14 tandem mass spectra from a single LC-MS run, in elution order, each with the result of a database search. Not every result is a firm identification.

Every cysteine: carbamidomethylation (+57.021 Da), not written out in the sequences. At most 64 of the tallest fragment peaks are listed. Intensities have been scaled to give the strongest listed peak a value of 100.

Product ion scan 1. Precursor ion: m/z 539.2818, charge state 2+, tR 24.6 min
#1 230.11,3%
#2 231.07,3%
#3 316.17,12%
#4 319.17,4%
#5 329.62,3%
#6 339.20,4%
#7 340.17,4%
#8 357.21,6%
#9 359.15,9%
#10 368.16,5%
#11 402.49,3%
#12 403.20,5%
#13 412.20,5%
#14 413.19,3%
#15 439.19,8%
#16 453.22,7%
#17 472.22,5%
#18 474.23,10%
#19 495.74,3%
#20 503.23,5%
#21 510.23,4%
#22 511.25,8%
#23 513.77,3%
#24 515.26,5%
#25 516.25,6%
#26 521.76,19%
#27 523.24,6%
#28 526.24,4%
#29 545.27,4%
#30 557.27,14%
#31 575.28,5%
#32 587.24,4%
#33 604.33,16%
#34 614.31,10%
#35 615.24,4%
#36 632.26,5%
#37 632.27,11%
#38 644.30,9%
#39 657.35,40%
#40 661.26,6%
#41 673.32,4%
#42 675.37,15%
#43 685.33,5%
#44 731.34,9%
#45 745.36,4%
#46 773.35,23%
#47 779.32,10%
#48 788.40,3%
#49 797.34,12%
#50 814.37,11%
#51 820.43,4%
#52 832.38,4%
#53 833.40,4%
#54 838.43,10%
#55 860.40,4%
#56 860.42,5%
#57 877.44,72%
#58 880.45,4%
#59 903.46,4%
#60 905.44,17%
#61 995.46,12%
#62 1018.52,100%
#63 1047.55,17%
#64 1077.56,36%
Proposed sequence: unidentified

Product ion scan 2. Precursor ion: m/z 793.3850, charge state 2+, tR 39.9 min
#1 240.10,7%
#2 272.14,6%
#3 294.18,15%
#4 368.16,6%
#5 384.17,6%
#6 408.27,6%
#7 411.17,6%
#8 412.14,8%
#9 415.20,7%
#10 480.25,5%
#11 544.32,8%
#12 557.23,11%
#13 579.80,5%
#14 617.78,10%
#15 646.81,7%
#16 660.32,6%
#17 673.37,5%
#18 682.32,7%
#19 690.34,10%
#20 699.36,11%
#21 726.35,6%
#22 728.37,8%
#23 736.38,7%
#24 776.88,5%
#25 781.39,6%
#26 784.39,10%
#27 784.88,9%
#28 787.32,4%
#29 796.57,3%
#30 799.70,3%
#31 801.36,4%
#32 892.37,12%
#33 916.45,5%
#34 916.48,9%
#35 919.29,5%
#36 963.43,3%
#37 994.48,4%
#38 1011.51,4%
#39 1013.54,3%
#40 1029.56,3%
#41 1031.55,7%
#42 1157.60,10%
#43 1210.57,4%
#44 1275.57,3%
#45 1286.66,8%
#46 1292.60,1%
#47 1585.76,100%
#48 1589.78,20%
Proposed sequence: NGQQ(deam)QIENEHIFK (70%) / N(deam)GQQQIENEHIFK (10%) / NGQ(deam)QQIENEHIFK (10%)
The fragments leave the site open.
Assigned peaks (best match): p at 1585.76, y2 at 294.18, b5 at 557.23, p-H2O 2+ at 784.39, y9 at 1157.60, p-NH3 2+ at 784.88, y4 at 544.32, b4-NH3 at 412.14, y10 at 1286.66, b11 2+ at 646.81, y12 2+ at 736.38, a3 at 272.14, b4-H2O at 411.17, y5 at 673.37, y7 at 916.45, b11-NH3 at 1275.57, b11 at 1292.60

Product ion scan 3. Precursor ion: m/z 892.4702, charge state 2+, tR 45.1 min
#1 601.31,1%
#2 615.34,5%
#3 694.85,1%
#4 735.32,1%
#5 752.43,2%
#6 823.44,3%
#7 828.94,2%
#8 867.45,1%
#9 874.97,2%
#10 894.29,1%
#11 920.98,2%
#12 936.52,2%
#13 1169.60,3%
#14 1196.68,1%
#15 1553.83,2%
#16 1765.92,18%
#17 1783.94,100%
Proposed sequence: ETGGKDFIIAHPSANVK (90%)
Assigned peaks: p at 1783.94, y6 at 615.34, b11 at 1169.60, y8 at 823.44, y15 at 1553.83, y9 at 936.52, y11 at 1196.68, b7 at 735.32

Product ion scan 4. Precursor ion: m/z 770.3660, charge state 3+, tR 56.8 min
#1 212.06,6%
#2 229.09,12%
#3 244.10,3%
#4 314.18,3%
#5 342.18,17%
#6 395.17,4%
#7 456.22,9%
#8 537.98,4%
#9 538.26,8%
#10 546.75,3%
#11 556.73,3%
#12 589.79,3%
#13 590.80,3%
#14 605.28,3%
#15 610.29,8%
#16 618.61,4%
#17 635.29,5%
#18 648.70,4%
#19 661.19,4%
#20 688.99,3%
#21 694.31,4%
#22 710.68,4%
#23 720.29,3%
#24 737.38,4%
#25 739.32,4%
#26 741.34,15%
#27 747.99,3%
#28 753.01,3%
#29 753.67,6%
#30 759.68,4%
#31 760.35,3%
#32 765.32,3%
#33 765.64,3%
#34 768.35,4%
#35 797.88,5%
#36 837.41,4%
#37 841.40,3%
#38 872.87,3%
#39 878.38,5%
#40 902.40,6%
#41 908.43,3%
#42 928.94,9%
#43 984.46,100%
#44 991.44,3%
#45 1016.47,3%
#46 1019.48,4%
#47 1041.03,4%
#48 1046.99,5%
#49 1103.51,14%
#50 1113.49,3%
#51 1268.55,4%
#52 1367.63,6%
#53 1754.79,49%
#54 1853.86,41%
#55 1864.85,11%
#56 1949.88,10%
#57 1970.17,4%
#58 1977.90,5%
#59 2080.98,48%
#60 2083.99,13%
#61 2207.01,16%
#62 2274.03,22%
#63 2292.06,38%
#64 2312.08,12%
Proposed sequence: NNINVCINVHN(deam)SYNYVNTR (80%) / NNINVCINVHNSYN(deam)YVNTR (10%) / NNINVCINVHNSYNYVN(deam)TR (5%)
The fragments leave the site open.
Assigned peaks (best match): y16 2+ at 984.46, y14 at 1754.79, y17 at 2080.98, y15 at 1853.86, b3 at 342.18, y12 2+ at 741.34, b2 at 229.09, y16-H2O at 1949.88, b4 at 456.22, b5-NH3 at 538.26, b15-NH3 2+ at 902.40, y11 at 1367.63, b2-NH3 at 212.06, y13 2+ at 797.88, y9-H2O at 1113.49, b10 2+ at 589.79, a3 at 314.18

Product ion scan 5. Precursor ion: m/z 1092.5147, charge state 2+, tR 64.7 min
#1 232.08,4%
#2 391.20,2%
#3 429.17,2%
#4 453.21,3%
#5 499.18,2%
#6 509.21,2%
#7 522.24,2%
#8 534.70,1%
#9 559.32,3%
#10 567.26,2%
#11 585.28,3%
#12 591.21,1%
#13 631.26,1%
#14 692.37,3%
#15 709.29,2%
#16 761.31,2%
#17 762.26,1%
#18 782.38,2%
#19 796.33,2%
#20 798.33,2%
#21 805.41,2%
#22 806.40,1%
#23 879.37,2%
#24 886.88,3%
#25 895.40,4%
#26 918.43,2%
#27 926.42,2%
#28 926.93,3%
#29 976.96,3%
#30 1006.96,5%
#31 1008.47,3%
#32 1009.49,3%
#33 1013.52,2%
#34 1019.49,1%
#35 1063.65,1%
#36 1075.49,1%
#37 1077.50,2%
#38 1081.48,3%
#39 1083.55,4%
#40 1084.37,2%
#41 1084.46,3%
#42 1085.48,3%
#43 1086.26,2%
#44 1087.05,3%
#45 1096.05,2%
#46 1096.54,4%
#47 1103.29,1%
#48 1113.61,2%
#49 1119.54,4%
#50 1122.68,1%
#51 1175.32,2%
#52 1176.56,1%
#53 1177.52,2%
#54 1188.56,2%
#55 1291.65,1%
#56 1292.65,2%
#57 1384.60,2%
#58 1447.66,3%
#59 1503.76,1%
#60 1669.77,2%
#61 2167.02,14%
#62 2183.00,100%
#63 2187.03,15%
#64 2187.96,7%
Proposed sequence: unassigned

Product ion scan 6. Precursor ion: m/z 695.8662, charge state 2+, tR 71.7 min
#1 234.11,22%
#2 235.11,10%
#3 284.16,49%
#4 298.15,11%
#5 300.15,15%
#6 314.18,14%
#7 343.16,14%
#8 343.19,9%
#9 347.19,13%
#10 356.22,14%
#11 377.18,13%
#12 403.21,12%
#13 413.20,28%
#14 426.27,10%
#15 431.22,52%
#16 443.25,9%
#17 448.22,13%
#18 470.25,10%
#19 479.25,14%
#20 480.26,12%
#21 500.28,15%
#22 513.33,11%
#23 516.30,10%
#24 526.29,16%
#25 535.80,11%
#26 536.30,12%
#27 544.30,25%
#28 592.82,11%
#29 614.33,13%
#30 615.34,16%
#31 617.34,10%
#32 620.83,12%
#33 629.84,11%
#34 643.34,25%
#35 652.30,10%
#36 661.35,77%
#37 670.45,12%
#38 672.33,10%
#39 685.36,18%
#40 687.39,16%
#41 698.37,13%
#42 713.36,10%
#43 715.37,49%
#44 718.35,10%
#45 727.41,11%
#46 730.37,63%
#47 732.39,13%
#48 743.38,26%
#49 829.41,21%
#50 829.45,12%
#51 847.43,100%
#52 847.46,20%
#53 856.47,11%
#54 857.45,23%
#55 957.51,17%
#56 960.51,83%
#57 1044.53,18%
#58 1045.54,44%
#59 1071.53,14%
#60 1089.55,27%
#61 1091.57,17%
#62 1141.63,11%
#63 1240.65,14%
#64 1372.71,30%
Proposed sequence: TSLEIWKDALTN (99%)
Assigned peaks: y7 at 847.43, y8 at 960.51, y6 at 661.35, b6 at 730.37, b4 at 431.22, b3-H2O at 284.16, b4-H2O at 413.20, y9 at 1089.55, b5 at 544.30, y6-H2O at 643.34, y2 at 234.11, y7-H2O at 829.41, b9 at 1044.53, b5-H2O at 526.29, y9-H2O at 1071.53, b11-H2O at 1240.65, y3 at 347.19, b11-H2O 2+ at 620.83, y10-H2O 2+ at 592.82, b11 2+ at 629.84, a5 at 516.30, SLEI internal at 443.25

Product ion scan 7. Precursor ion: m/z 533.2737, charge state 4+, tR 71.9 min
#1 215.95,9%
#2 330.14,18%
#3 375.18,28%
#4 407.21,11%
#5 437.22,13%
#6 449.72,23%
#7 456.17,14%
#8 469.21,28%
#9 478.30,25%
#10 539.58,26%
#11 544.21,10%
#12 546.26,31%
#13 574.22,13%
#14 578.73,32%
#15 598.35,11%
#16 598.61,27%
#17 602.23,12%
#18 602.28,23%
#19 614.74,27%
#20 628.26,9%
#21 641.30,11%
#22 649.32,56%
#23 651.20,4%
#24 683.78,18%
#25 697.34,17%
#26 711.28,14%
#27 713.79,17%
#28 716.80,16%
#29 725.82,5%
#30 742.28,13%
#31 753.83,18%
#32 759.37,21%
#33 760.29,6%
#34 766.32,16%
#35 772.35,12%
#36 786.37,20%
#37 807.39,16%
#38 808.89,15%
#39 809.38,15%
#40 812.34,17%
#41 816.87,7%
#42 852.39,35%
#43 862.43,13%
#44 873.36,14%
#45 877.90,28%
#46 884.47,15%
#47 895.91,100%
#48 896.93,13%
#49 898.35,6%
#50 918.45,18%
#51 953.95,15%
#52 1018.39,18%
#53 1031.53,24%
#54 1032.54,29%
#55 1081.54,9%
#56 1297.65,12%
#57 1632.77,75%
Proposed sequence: LLLSAN(deam)GYHEIGMDHFALK (90%)
Assigned peaks: y16 2+ at 895.91, y14 at 1632.77, y11 2+ at 649.32, y15 2+ at 852.39, y4 at 478.30, y9 at 1031.53, y13 2+ at 759.37, y8 at 918.45, y11 at 1297.65, b10-H2O at 1081.54, y14 2+ at 816.87

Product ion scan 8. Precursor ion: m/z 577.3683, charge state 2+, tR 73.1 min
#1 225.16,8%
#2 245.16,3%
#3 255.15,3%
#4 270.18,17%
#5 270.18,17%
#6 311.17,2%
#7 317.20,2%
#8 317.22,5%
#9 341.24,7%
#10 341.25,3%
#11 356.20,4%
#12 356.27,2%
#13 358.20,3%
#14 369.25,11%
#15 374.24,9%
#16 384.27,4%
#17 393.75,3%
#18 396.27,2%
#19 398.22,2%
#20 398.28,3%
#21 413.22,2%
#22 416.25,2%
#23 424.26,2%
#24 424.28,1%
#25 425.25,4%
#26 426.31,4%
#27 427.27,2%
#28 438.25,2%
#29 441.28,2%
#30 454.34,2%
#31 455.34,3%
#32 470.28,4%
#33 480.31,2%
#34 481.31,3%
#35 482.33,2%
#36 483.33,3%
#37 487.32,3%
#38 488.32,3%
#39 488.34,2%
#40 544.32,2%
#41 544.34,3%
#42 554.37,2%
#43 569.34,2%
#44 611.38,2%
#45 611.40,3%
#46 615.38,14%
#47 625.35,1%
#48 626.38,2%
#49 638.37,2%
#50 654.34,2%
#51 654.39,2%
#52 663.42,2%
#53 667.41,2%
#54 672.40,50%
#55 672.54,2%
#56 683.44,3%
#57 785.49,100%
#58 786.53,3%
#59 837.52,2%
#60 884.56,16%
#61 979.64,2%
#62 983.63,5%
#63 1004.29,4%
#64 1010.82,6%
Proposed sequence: GLVVIGAGLGLGK (99%)
Assigned peaks: y9 at 785.49, y8 at 672.40, b3 at 270.18, y10 at 884.56, y7 at 615.38, b4 at 369.25, y4 at 374.24, y3 at 317.22, y11 at 983.63, a4 at 341.25, y6 at 544.34, y5 at 487.32, b8 at 667.41, b10 at 837.52, a5 at 454.34, b5 at 482.33

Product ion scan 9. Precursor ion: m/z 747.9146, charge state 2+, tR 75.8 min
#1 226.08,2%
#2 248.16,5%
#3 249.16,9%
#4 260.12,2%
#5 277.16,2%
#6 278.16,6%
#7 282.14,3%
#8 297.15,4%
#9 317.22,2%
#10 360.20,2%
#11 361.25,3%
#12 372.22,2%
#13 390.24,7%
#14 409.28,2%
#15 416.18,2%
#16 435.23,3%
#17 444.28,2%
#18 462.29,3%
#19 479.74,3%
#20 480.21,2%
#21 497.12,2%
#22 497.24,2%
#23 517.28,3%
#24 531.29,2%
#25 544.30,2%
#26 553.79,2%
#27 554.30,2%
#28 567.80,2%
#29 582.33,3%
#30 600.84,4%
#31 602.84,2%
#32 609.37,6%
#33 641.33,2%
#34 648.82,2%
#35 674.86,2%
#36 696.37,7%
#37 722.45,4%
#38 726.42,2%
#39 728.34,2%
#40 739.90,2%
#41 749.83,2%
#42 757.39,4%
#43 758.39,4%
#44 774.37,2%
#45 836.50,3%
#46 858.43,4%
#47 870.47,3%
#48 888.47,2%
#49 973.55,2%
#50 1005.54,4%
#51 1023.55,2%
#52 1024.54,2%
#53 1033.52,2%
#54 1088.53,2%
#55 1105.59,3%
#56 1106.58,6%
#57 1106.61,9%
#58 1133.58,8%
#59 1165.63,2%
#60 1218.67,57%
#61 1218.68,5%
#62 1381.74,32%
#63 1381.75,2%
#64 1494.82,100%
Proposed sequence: LYLT(-h2o)GENLFTITK (65%) / LYLTGE(-h2o)NLFTITK (25%)
The fragments leave the site open.
Assigned peaks (best match): p at 1494.82, y11 at 1218.67, y12 at 1381.74, a2 at 249.16, b3 at 390.24, y5 at 609.37, y2 at 248.16, y11-H2O 2+ at 600.84, y9-NH3 at 1005.54, y6 at 722.45, y4 at 462.29, y7 at 836.50, y3 at 361.25, y10 at 1105.59, YLT(-h2o) internal at 360.20, b6-H2O at 641.33, b3-H2O at 372.22, y10-H2O 2+ at 544.30, b2 at 277.16, b9 at 1033.52, y4-H2O at 444.28

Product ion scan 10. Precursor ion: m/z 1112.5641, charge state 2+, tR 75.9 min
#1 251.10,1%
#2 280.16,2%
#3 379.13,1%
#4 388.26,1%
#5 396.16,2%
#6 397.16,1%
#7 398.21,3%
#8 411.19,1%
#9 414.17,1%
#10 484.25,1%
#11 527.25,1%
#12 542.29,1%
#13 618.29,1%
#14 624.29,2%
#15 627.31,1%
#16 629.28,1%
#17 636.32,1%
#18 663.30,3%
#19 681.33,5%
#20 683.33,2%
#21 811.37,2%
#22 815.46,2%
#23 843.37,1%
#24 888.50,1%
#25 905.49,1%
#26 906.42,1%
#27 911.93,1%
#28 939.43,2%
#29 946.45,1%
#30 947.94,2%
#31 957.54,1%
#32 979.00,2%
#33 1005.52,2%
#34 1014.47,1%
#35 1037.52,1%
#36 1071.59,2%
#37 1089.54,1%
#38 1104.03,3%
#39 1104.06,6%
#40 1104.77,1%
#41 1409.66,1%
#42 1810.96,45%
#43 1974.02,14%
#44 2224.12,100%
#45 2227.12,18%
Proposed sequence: YSYPGIEQ(deam)TLNAANLEAAVAK (65%) / YSYPGIEQTLN(deam)AANLEAAVAK (15%)
The fragments leave the site open.
Assigned peaks (best match): p at 2224.12, y18 at 1810.96, y19 at 1974.02, p-NH3 2+ at 1104.06, b6 at 681.33, y11 at 1071.59, y8 at 815.46, y19-NH3 2+ at 979.00, b3-H2O at 396.16, y10 at 957.54, b2 at 251.10, y4 at 388.26, b13 at 1409.66, b3 at 414.17

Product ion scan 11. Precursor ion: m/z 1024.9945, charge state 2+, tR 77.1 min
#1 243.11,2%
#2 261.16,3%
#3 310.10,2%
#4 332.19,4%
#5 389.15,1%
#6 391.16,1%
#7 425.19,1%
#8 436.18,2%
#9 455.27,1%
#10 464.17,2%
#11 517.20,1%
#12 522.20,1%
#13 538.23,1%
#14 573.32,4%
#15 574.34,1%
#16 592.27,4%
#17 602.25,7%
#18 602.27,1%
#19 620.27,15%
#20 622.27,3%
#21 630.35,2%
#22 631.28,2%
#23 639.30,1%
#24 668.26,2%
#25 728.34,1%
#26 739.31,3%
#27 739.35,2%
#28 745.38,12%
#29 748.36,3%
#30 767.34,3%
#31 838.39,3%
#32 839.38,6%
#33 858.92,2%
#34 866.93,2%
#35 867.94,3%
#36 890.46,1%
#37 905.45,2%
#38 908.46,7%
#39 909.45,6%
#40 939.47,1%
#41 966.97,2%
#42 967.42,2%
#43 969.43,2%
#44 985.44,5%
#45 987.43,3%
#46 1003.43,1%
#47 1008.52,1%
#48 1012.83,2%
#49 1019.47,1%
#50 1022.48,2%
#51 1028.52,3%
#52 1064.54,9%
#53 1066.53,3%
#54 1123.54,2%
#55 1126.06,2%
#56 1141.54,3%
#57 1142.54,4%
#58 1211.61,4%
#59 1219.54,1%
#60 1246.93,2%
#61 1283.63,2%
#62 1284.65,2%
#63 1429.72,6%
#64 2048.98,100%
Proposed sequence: GSGDFGVFAFGVYN(deam)GQIANK (95%)
Assigned peaks: p at 2048.98, b7 at 620.27, y7 at 745.38, y10 at 1064.54, b7-H2O at 602.25, y8 at 908.46, y13 at 1429.72, b10 at 985.44, b12 isotope at 1142.54, y11 at 1211.61, a7 at 592.27, y3 at 332.19, b12 at 1141.54, y2 at 261.16, b8 at 767.34, b9 at 838.39, b5 at 464.17, b10-H2O at 967.42, b12-H2O at 1123.54, y16 2+ at 866.93, y6 at 630.35, a5 at 436.18

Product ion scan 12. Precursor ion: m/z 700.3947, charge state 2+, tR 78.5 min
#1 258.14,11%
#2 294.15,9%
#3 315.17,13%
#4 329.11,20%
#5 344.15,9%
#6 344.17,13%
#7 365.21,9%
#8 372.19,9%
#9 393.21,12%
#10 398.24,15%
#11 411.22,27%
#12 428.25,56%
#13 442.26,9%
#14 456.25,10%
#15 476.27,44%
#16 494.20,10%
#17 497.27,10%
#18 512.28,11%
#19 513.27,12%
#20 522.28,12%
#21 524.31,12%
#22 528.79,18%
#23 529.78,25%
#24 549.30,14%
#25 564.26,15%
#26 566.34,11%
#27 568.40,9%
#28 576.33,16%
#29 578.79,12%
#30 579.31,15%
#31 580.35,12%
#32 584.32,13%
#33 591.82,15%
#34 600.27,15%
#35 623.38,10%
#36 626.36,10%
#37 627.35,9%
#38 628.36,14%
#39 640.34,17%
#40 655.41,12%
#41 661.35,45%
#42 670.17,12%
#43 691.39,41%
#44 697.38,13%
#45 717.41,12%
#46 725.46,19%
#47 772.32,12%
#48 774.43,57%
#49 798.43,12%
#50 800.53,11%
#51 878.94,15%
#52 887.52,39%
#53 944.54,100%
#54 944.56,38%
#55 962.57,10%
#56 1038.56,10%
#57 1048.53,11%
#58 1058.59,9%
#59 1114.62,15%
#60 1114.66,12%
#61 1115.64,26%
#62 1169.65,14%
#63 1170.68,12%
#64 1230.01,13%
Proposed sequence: N(deam)GLGIGILNAVTEK (75%)
Assigned peaks: y9 at 944.54, y7 at 774.43, a5 at 428.25, y6 at 661.35, y4 at 476.27, p-H2O 2+ at 691.39, y8 at 887.52, y11-NH3 2+ at 549.30, y11 at 1114.66, b6 at 513.27, a3 at 258.14, b5 at 456.25, b7 at 626.36

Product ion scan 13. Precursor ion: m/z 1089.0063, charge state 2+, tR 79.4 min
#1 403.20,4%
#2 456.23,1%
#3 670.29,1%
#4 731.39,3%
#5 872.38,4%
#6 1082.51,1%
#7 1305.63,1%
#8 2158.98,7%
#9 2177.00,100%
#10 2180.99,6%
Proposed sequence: PMLNSGSGQPNDTFGSLAGGNR (60%)
Assigned peaks: b9 at 872.38, y4 at 403.20, y8 at 731.39, b7-NH3 at 670.29, b4 at 456.23, y13 at 1305.63

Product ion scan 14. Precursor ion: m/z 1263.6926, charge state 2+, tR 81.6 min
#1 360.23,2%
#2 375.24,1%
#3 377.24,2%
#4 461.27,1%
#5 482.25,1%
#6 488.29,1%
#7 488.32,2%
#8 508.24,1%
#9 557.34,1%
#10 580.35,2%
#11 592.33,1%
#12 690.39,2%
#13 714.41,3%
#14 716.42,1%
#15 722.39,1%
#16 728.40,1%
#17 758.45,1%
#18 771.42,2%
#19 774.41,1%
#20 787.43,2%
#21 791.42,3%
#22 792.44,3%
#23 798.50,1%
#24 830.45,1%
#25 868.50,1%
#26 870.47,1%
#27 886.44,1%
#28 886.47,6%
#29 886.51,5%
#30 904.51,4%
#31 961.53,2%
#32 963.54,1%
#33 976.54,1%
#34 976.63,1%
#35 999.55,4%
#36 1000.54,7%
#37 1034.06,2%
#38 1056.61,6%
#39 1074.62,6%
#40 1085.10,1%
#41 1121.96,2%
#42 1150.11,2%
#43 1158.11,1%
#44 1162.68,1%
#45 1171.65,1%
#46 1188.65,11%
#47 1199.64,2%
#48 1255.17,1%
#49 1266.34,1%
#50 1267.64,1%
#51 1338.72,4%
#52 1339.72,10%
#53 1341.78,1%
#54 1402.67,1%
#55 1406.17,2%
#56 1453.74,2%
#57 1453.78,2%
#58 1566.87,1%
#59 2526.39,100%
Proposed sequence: VLFTTQTLGLNPEILDGPEIVTR (85%)
Assigned peaks: p at 2526.39, b11 at 1188.65, b10 at 1074.62, y8 at 886.47, b10-H2O at 1056.61, b8-H2O at 886.51, b8 at 904.51, y9 at 999.55, y12 at 1338.72, y6 at 714.41, b7 at 791.42, b6 at 690.39, y4 at 488.32, y7 at 771.42, b9 at 961.53, b3 at 360.23, y16 2+ at 868.50, y3 at 375.24, b11-NH3 at 1171.65, p-NH3 2+ at 1255.17, b7-NH3 at 774.41

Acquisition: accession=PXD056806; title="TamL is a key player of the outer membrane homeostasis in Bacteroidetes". Species: Flavobacterium johnsoniae. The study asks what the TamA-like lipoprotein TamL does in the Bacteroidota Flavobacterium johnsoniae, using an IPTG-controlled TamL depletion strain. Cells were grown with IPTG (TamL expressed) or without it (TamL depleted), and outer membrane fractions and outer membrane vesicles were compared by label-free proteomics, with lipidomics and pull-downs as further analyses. Outer membrane or OMV proteins digested by FASP with trypsin; nanoLC (C18 Aurora 25 cm, 60 min gradient) on timsTOF Pro with DDA-PASEF. Sample details: medium: CYE medium. The proteins underwent trypsin digestion. MS instrument: timsTOF Pro.